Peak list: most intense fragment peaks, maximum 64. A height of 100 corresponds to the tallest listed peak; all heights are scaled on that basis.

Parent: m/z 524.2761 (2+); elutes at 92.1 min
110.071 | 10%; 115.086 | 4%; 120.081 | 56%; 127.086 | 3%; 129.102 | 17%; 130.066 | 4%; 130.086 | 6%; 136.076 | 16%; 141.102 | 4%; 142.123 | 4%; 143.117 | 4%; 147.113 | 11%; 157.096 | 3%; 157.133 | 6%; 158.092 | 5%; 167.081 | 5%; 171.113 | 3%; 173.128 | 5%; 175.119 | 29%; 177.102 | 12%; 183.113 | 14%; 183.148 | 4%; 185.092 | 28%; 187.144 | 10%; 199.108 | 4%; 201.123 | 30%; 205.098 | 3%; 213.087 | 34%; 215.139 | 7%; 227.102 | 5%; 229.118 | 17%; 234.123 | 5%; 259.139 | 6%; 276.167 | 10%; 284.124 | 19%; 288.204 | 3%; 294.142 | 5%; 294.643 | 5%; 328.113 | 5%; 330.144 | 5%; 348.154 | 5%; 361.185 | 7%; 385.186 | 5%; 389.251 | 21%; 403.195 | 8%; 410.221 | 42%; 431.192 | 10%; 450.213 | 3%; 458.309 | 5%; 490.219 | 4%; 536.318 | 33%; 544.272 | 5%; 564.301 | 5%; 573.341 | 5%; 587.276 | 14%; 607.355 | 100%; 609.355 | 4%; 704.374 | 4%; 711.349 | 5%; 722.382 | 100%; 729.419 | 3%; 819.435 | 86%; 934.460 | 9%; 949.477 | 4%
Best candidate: IDPDAFITR [99%]
Chemical formula: C47H74N12O15
Calculated mass: 1046.5397 Da
Precursor mass error: -1.9 ppm
Protein's organism: Mus musculus
Order taken from the database: none
Matched peaks: imm F (120.081), y1-NH3 (158.092), y1 (175.119), internal DP-CO (185.092), internal IT-CO (187.144), a2 (201.123), internal DP (213.087), internal IT (215.139), b2 (229.118), y2-NH3 (259.139), y2 (276.167), internal PDA (284.124), internal DPD (328.113), y3 (389.251), y7²⁺ (410.221), internal PDAF (431.192), y4 (536.318), internal PDAFI (544.272), y5 (607.355), y6-H2O (704.374), y6 (722.382), y7 (819.435), y8 (934.460)

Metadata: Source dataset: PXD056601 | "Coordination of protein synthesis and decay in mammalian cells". Sample from Mus musculus. For digestion, trypsin was used. The mass spectrometer used was Orbitrap Exploris 480, with HCD as the fragmentation method.